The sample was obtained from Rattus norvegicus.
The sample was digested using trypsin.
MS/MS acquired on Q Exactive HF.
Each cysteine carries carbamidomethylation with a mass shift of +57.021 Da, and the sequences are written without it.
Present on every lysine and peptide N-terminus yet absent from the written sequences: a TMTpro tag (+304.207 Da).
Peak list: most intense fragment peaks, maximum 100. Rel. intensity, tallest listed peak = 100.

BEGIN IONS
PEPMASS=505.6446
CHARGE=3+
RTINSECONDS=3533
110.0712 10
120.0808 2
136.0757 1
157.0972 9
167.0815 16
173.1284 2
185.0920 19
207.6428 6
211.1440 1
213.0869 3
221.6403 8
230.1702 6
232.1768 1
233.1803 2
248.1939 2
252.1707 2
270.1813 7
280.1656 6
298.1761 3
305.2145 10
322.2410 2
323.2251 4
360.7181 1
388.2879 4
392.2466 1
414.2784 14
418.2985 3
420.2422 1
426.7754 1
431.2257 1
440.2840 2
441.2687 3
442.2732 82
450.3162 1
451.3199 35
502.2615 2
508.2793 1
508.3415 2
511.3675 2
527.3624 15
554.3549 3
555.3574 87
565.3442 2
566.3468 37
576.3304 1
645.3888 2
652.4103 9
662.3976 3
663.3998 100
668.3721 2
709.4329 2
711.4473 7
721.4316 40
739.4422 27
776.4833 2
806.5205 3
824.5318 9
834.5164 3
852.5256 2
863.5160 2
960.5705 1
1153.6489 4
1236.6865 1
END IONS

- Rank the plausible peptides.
    HLPSIPDK (prob. 0.99)

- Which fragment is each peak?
  imm. H 110.0712, internal-PS-CO 157.0972, internal-PS-H2O 167.0815, internal-PS 185.0920, internal-LP 211.1440, internal-PD 213.0869, b1^2+ 221.6403, internal-LPS-H2O 280.1656, internal-LPS 298.1761, whole tag 305.2145, a1 414.2784, b1 442.2732, y1 451.3199, a2 527.3624, b2 555.3574, y2 566.3468, y3-H2O 645.3888, b3 652.4103, y3 663.3998, a4 711.4473, b4-H2O 721.4316, b4 739.4422, y4 776.4833, a5 824.5318, b5-H2O 834.5164, b5 852.5256, y5 863.5160, y6 960.5705

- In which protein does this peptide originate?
  Arachidonate--CoA ligase (Slc27a4, A6JTS4), residues 228 to 235.

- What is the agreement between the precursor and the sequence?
  m/z (calc) = 505.6444; error = +0.4 ppm.

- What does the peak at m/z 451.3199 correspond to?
  The signal at m/z 451.3199 corresponds to y1, namely the last residue (K), charge 1+.

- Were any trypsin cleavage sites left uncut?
  No missed sites.